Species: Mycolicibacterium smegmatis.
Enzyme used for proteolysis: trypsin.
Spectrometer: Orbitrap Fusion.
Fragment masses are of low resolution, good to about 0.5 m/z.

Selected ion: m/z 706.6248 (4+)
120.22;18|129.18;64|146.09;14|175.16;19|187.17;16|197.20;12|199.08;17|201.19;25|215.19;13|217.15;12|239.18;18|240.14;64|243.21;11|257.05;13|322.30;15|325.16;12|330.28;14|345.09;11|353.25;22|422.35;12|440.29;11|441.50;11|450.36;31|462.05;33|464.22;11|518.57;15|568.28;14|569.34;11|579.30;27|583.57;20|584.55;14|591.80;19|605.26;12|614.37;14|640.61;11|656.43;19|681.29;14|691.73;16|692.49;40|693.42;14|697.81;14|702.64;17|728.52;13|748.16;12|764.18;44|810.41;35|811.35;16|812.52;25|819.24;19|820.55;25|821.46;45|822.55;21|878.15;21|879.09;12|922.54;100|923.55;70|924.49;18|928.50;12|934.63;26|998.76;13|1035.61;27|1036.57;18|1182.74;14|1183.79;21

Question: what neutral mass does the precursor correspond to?
The m/z less the proton mass (1.00728), all multiplied by 4, is 2822.470 Da.

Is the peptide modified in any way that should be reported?
Negative.

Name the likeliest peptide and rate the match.
QQLSELEKLDIGSAEFITELEKFR
Posterior probability: 99%

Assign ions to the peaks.
120.22 imm. F
129.18 b2²⁺
175.16 y1
239.18 b2-H2O
240.14 b2-NH3
257.05 b2
322.30 y2
353.25 b3-NH3
440.29 b4-NH3
450.36 y3
462.05 y7²⁺
518.57 y8²⁺
568.28 b5-H2O
579.30 y4
656.43 y10²⁺
692.49 y5
693.42 y5 M+1
748.16 b14-H2O²⁺
764.18 y13²⁺
810.41 b7-H2O
811.35 b7-H2O M+1
820.55 y14²⁺
821.46 y6
822.55 y6 M+1
878.15 y15²⁺
922.54 y7
923.55 y7 M+1
928.50 a8
934.63 y16²⁺
998.76 y17²⁺
1035.61 y8
1036.57 y8 M+1
1182.74 y9

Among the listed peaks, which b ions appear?
b2.

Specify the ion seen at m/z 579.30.
You are looking at y4 at m/z 579.30, which corresponds to the last 4 residues (EKFR), charge 1+.

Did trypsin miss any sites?
2: after K8 and K22.